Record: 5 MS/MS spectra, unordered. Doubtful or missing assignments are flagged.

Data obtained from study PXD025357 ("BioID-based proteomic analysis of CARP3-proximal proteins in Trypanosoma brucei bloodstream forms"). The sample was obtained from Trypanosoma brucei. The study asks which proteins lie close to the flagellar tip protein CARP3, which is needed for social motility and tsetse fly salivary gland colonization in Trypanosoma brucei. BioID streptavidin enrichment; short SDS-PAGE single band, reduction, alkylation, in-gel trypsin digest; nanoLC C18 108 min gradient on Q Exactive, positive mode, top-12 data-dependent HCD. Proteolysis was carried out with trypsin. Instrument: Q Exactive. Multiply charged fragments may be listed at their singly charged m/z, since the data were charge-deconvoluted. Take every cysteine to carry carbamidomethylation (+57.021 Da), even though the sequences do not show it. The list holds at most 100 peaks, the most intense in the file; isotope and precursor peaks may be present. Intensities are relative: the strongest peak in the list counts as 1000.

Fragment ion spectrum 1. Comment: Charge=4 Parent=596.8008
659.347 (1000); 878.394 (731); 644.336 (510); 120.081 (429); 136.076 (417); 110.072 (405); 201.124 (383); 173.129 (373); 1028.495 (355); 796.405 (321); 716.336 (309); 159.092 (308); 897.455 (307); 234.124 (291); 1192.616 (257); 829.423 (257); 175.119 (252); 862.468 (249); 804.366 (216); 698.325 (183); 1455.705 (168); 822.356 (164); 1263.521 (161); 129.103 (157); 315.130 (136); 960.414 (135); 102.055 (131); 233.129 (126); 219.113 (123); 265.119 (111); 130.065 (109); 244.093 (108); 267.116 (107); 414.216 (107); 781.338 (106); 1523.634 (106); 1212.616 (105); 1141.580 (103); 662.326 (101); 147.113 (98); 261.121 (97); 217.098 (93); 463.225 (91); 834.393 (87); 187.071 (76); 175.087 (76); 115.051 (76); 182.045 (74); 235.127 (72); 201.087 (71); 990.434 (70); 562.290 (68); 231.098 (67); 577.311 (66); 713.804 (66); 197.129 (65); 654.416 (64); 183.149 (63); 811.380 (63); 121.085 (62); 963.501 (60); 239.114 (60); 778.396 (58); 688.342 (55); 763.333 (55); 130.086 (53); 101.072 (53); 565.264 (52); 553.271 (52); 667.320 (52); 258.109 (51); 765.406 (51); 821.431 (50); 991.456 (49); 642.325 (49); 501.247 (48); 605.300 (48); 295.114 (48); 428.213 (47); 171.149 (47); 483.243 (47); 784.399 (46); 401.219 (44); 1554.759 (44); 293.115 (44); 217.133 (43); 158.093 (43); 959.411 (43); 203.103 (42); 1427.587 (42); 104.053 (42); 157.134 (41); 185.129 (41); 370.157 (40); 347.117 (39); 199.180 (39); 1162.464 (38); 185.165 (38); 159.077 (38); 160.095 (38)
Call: LYHSSQLVGGEALMTHPVSGGSR as its M+1 isotope
ID confidence: very strong, 99%
Also possible: none close
Identified fragments: immonium Q 101.072 | immonium E 102.055 | immonium M 104.053 | immonium H 110.072 | immonium Y 136.076 | y1-NH3 158.093 | y1 175.119 | internal GGE 244.093 | internal GEA 258.109 | internal GGEA 315.130 | internal MTH 370.157 | b3 414.216 | y5 463.225 | b4 501.247 | y6 562.290 | y7-NH3 642.325 | y7 659.347 | y13-H2O++ 662.326 | a6 688.342 | b6-H2O 698.325 | b6 716.336 | y8-H2O 778.396 | y8 796.405 | b7 829.423 | y9 897.455 | y10 1028.495 | y11 1141.580 | y12 1212.616 | y15 1455.705 | y16 1554.759

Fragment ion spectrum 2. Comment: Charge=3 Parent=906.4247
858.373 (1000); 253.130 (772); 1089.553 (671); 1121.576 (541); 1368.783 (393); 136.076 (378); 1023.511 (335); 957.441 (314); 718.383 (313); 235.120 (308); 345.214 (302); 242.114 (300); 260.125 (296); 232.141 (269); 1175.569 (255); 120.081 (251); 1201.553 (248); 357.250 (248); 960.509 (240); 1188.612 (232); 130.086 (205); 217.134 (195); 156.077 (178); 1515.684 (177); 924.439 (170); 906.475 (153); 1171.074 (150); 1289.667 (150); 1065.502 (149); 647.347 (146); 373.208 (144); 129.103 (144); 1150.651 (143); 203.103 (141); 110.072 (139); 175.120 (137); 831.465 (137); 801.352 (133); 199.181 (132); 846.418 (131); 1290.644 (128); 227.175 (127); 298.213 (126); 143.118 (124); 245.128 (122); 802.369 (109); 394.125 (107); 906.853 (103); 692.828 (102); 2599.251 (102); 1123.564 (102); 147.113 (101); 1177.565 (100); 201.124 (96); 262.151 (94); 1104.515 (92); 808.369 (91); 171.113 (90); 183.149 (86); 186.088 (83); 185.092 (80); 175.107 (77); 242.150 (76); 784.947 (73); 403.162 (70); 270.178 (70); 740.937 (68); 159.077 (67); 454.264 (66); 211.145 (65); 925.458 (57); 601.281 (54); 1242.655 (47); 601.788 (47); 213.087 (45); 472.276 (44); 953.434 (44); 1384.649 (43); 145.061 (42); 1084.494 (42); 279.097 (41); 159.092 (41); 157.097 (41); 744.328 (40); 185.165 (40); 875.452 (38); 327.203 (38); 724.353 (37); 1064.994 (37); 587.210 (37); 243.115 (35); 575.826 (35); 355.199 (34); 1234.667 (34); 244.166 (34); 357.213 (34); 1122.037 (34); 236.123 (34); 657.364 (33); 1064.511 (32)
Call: LLSTGHDAEVVYDDPFVGGSYFDGR as its M+1 isotope
ID confidence: very strong, 99%
Also possible: none close
Identified fragments: immonium H 110.072 | immonium F 120.081 | immonium Y 136.076 | y1 175.120 | a2 199.181 | b2 227.175 | y2 232.141 | internal YDD 394.125 | b5-H2O 454.264 | b5 472.276 | y11++ 601.281 | y11++ M+1 601.788 | b7 724.353 | y6 744.328 | y7 801.352 | y8 858.373 | b9 924.439 | y9 957.441 | b10 1023.511 | y10 1104.515 | y11 1201.553 | b14 1515.684

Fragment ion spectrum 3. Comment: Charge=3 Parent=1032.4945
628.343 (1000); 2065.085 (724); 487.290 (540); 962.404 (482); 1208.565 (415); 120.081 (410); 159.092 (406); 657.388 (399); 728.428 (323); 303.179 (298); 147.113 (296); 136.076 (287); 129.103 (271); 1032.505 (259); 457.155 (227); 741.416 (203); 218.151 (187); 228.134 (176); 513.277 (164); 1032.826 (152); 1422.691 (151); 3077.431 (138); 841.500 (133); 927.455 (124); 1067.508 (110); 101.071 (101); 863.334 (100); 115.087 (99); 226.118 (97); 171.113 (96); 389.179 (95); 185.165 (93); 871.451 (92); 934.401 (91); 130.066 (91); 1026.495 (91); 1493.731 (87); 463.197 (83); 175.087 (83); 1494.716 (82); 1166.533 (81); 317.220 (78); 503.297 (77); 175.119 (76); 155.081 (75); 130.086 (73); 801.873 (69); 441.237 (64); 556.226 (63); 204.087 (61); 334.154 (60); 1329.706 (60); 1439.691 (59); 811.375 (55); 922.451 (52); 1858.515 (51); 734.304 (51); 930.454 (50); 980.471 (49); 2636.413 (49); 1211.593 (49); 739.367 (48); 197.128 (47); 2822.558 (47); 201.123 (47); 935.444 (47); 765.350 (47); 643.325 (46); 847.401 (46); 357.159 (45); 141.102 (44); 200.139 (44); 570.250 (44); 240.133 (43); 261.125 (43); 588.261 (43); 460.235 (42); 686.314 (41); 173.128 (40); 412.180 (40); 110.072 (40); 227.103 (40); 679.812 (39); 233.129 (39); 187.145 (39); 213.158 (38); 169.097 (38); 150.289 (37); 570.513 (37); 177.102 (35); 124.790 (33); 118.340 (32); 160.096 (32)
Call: CVPQ(-17.03)HEEVKGPMQVATLNNSFDQWVAK
ID confidence: very weak, 35%
Also possible: other [moderate, 65%]
Identified fragments: immonium Q 101.071 | immonium H 110.072 | immonium F 120.081 | y1-H2O 129.103 | y1-NH3 130.086 | y1 147.113 | immonium W 159.092 | immonium W M+1 160.096 | y2-H2O 200.139 | y2-NH3 201.123 | y2 218.151 | y3 317.220 | b3 357.159 | y4 503.297 | b6 734.304 | b14++ 801.873 | b7 863.334 | a8 934.401 | b17-H2O++ 935.444 | b8 962.404 | y8 980.471 | parent-H2O+++ 1026.495 | b21-H2O++ 1166.533 | y10 1208.565 | y12 1422.691 | b25++ 1439.691 | y13 1493.731

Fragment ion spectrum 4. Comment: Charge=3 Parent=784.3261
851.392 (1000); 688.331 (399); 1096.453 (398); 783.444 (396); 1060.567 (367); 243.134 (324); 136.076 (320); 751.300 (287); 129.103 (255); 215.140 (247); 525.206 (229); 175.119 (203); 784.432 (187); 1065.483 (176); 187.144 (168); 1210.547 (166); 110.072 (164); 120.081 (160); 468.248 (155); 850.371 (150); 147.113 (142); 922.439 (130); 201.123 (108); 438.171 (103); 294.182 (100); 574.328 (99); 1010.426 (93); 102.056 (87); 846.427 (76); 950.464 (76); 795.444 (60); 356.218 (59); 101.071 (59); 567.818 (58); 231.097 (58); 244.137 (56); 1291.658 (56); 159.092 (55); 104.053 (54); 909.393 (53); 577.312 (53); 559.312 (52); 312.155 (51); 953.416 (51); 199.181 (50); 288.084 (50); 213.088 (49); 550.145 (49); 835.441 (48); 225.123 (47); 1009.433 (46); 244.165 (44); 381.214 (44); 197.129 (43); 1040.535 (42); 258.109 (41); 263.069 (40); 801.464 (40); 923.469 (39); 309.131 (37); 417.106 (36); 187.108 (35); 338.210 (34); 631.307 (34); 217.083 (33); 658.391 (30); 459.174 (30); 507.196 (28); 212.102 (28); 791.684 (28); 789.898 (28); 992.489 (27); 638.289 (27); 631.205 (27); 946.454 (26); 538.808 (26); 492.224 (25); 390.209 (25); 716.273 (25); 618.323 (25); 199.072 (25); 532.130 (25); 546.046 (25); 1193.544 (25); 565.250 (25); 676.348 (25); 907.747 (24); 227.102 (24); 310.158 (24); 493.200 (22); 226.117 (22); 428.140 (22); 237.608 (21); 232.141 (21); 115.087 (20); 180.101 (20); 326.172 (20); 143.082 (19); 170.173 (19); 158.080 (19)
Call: GNHESPEVN(+0.98)GDM(+15.99)DVYGYSSFK as its M+2 isotope
ID confidence: strong, 90%
Also possible: none close
Identified fragments: immonium E 102.056 | immonium M 104.053 | immonium H 110.072 | immonium F 120.081 | y1-H2O 129.103 | immonium Y 136.076 | y1 147.113 | internal ES-H2O 199.072 | internal ES 217.083 | internal PE 227.102 | internal DM(+15.99) 263.069 | internal N(+0.98)GD 288.084 | y2 294.182 | b3 309.131 | internal PEV 326.172 | y3 381.214 | b4 438.171 | y4 468.248 | b5-H2O 507.196 | b5 525.206 | y5 631.307 | y6 688.331 | b7 751.300 | b8 850.371 | y7 851.392 | y8 950.464 | y9 1065.483

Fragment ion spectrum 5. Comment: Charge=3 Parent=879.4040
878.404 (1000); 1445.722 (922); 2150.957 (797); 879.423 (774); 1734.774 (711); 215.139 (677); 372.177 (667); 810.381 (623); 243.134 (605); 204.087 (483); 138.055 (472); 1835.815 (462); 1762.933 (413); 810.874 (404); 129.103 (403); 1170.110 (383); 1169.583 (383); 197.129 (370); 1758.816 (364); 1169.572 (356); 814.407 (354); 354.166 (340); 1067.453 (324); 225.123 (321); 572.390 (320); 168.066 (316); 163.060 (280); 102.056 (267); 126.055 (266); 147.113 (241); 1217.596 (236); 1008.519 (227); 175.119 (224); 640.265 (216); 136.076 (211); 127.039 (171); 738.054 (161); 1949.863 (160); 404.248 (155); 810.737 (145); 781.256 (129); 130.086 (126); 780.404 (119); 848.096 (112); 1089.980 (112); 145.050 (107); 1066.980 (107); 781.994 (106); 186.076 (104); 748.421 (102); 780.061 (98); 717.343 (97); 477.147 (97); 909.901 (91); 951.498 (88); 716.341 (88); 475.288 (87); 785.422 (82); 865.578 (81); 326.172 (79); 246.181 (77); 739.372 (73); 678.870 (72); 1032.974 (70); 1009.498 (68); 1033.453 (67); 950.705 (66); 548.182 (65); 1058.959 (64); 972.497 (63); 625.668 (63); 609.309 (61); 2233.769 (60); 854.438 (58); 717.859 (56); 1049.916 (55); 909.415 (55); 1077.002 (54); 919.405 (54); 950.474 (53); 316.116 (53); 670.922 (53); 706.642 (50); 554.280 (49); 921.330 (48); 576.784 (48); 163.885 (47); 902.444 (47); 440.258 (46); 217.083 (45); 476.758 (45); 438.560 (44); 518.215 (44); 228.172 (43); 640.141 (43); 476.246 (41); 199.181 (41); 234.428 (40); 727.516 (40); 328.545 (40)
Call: ELEISNNTN(+0.98)GESEGSTSHSSVASAVK as its M+1 isotope
ID confidence: strong, 85%
Also possible: other [very weak, 15%]
Identified fragments: a1 102.056 | y1-H2O 129.103 | y1-NH3 130.086 | y1 147.113 | a2 215.139 | internal TN(+0.98) 217.083 | b2-H2O 225.123 | y2-H2O 228.172 | b2 243.134 | y2 246.181 | b3-H2O 354.166 | b3 372.177 | y4 404.248 | y5 475.288 | b5-H2O 554.280 | y13++ 609.309 | y15++ 717.343 | y8 748.421 | y17++ 810.381 | y19-H2O++ 909.415 | y19-NH3++ 909.901 | y10 972.497 | y22-H2O++ 1066.980 | y22-NH3++ 1067.453 | y13 1217.596 | y18 1734.774 | y19 1835.815 | y20 1949.863 | y22 2150.957